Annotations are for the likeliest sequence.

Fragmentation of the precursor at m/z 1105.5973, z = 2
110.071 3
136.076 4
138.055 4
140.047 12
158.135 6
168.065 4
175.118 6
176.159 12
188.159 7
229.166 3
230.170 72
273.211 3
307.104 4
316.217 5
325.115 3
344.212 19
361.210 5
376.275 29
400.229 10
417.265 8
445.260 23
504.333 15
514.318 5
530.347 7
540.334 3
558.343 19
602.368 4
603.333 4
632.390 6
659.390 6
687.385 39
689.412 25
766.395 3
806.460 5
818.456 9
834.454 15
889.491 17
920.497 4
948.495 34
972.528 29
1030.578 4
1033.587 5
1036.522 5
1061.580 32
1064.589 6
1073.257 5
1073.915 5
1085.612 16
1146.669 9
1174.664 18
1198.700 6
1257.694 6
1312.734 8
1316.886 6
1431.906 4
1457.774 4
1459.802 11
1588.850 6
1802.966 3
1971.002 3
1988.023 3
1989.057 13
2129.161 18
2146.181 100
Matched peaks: {"y1": 376.275, "y2": 504.333, "y3": 632.390, "y4": 689.412, "y5": 818.456, "y6": 889.491, "y7": 1036.522, "b1": 344.212, "b2": 445.260, "b3": 558.343, "b4": 687.385, "b5": 834.454, "b6": 948.495, "b7": 1061.580, "b8": 1174.664, "y7-CH4SO": 972.528, "y8-CH4SO": 1085.612, "y9-CH4SO": 1198.700, "y10-CH4SO": 1312.734, "y11-CH4SO": 1459.802, "y12-CH4SO": 1588.850, "b3-H2O": 540.334, "b9-CH4SO": 1257.694, "b11-CH4SO": 1457.774, "a1": 316.217, "a2": 417.265, "a3": 530.347, "a4": 659.390, "a5": 806.460, "a6": 920.497, "a7": 1033.587, "a8": 1146.669, "whole tag": 230.170}
Best hit: (tmt)-NTLEFNLIM(ox)AEGQQK(tmt)
Reliability: firm, 99%
Mods: a TMT 6/10/11-plex tag on the N-terminus, oxidation on M9 and a TMT 6/10/11-plex tag on K15
Stretches of unproven order: none

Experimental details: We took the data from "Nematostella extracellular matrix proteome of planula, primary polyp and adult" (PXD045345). Material from Nematostella vectensis was analysed. Experimental condition: material: decellularized mesoglea (extracellular matrix). The proteins underwent trypsin digestion. The instrument in this experiment was Q Exactive.